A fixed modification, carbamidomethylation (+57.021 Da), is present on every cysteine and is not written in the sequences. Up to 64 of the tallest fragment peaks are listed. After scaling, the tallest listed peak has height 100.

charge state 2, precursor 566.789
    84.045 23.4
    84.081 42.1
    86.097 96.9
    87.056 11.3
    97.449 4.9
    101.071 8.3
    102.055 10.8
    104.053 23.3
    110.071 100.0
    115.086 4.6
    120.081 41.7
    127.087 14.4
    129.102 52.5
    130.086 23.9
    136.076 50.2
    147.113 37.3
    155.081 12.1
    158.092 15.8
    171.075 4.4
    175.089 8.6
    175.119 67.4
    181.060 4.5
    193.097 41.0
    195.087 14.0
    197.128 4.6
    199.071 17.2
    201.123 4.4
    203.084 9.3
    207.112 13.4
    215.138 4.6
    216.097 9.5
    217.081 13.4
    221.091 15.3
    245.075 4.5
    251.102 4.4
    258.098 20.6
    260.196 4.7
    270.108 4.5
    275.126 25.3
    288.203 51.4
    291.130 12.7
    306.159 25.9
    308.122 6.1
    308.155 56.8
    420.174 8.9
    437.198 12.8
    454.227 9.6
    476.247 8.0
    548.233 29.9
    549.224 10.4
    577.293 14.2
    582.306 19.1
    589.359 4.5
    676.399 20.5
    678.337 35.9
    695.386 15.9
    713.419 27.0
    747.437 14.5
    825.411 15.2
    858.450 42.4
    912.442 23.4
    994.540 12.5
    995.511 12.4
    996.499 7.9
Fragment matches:
86.097 → Imm-L/I
110.071 → Imm-H
120.081 → Imm-F
136.076 → Imm-Y
158.092 → y1-NH3
175.119 → y1
275.126 → b2
420.174 → b3-H2O
582.306 → y4
695.386 → y5
858.450 → y6
995.511 → y7
Best match: HHYIPYFR
How sure: 0.99
Modifications: none
Chemical formula: C56H73N15O11
Matched intensity: 36%
Bonds covered: 5 of 7
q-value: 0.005
Precursor neutral mass: 1131.563 Da

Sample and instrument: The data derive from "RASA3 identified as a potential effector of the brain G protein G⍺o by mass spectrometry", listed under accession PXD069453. The sample material stems from Mus musculus. The sample was digested using trypsin. The measurements were made on Q Exactive Plus.